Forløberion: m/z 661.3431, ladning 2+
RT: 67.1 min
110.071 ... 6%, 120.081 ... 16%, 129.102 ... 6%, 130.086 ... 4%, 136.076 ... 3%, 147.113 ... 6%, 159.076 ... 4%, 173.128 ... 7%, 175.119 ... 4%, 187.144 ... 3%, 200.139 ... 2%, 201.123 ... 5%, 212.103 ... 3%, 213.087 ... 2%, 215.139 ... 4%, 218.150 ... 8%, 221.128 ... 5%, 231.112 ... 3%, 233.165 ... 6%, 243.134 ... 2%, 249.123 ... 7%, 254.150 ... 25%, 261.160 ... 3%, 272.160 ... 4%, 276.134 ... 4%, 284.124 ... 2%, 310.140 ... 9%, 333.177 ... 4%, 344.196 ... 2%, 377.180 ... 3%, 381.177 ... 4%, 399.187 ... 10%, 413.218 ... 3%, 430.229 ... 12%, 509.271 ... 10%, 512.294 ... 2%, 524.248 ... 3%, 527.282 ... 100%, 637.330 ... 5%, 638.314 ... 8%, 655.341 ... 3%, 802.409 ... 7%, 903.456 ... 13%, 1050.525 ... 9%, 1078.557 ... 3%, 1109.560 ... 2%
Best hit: ASLFTFQPPDAK, almost certain
Mods: none | Monoisotopic mass: 1320.6714 Da | Precursor error: +0.2 ppm | Bond coverage: 10 of 11 | Protein match: Synaptopodin-2 (SYNPO2, Q9UMS6) | Neutral mass: 1320.672 Da | Order not fixed by the main ion series: A1-S2
Identified fragments:
110.071 ... 6% = unassigned, 120.081 ... 16% = Imm-F, 129.102 ... 6% = y1-18, 130.086 ... 4% = y1-17, 136.076 ... 3% = unassigned, 147.113 ... 6% = y1, 159.076 ... 4% = b2, 173.128 ... 7% = unassigned, 175.119 ... 4% = unassigned, 187.144 ... 3% = unassigned, 200.139 ... 2% = y2-18, 201.123 ... 5% = y2-17, 212.103 ... 3% = unassigned, 213.087 ... 2% = int(PD), 215.139 ... 4% = unassigned, 218.150 ... 8% = y2, 221.128 ... 5% = int(FT-28), 231.112 ... 3% = int(FT-18), 233.165 ... 6% = int(LF-28), 243.134 ... 2% = unassigned, 249.123 ... 7% = int(FT), 254.150 ... 25% = b3-18, 261.160 ... 3% = int(LF), 272.160 ... 4% = b3, 276.134 ... 4% = int(FQ), 284.124 ... 2% = int(PDA), 310.140 ... 9% = int(PPD), 333.177 ... 4% = y3, 344.196 ... 2% = unassigned, 377.180 ... 3% = int(TFQ), 381.177 ... 4% = int(PPDA), 399.187 ... 10% = unassigned, 413.218 ... 3% = unassigned, 430.229 ... 12% = y4, 509.271 ... 10% = y5-18, 512.294 ... 2% = unassigned, 524.248 ... 3% = int(FTFQ), 527.282 ... 100% = y5, 637.330 ... 5% = y6-18, 638.314 ... 8% = y6-17, 655.341 ... 3% = y6, 802.409 ... 7% = y7, 903.456 ... 13% = y8, 1050.525 ... 9% = y9, 1078.557 ... 3% = unassigned, 1109.560 ... 2% = unassigned

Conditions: The sample was taken from Homo sapiens. Recorded for this sample: clinical group: histologically normal; time: adult; material: urinary bladder; extract: basic reversed-phase peptide fractionation; method: basic reversed-phase fractionation, LTQ Orbitrap Elite; fraction: 24. Peptides were fragmented with HCD.